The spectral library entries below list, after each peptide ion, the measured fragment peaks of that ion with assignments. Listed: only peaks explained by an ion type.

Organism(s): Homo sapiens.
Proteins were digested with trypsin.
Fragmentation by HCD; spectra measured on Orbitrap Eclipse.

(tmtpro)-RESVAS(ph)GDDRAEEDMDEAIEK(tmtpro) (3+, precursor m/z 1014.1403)
305.213	32.6 intact tag
451.319	47.2 y(1)+
461.314	29.2 b(1)+
562.360	19.0 a(2)+
580.362	44.2 y(2)+
590.357	15.5 b(2)+
677.388	12.9 b(3)+
680.349	16.1 b(10)-H3PO4++
693.445	22.1 y(3)+
759.429	11.5 b(4)-NH3+
764.481	19.6 y(4)+
844.910	16.0 b(13)-H3PO4++
870.424	14.2 y(12)++
870.925	20.7 y(12)++ isotope
893.524	24.8 y(5)+
902.422	73.8 b(14)-H3PO4++
916.514	26.8 b(6)-H3PO4+
927.936	21.4 y(13)++
928.438	38.0 y(13)++ isotope
1025.456	50.4 b(16)-H3PO4++
1088.562	100.0 b(8)-H3PO4+
1139.589	17.9 y(7)+
1203.588	48.8 b(9)-H3PO4+
Certainty: highly likely, 95%

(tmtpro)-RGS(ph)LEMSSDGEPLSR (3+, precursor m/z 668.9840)
175.118	32.4 y(1)+
245.124	11.8 y(2)-NH3+
259.671	13.5 b(2)++
294.182	64.6 b(3)-H3PO4++
305.214	15.3 intact tag
343.170	11.7 b(3)++
350.724	26.0 b(4)-H3PO4++
415.245	30.8 b(5)-H3PO4++
455.260	28.0 y(4)-NH3+
464.234	17.8 b(5)++
472.286	100.0 y(4)+
625.310	14.2 b(9)-H3PO4++
625.812	20.8 b(9)-H3PO4++ isotope
658.350	74.6 y(6)+
718.342	11.8 b(11)-H3PO4++
773.377	11.5 y(7)+
860.408	18.8 y(8)+
947.440	23.1 y(9)+
948.442	26.5 y(9)+ isotope
1078.480	17.0 y(10)+
Certainty: almost certain, 99%

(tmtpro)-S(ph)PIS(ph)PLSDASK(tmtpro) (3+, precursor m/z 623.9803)
280.165	36.8 int(PLS-H2O)
298.175	7.4 int(PLS)
305.214	20.7 intact tag
378.141	8.7 int(PIS(ph))
413.202	11.2 int(PLSD)
451.320	76.2 y(1)+
471.289	7.3 b(2)-H3PO4+
472.213	16.0 b(1)+
538.351	100.0 y(2)+
584.372	24.2 b(3)-H3PO4+
609.388	49.9 y(3)+
654.354	16.7 a(3)+
682.349	24.7 b(3)+
724.415	41.9 y(4)+
751.370	76.2 b(4)-H3PO4+
793.435	10.0 y(5)-H2O+
811.447	57.7 y(5)+
Certainty: almost certain, 99%

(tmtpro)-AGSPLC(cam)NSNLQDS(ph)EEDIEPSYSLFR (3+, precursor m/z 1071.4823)
136.075	11.0 Imm-Y
175.118	17.5 y(1)+
305.160	8.3 y(2)-NH3+
305.213	8.6 intact tag
322.187	8.3 y(2)+
376.250	22.2 b(1)+
433.272	9.5 b(2)+
502.292	15.6 b(3)-H2O+
520.304	69.2 b(3)+
522.304	12.4 y(4)+
685.365	10.9 y(5)+
702.445	14.0 a(5)+
730.440	37.5 b(5)+
869.448	100.0 y(7)+
890.471	15.0 b(6)+
998.490	31.2 y(8)+
1004.511	11.5 b(7)+
1111.576	13.2 y(9)+
1205.583	12.1 b(9)+
1226.601	21.8 y(10)+
1318.677	9.9 b(10)+
Certainty: almost certain, 98%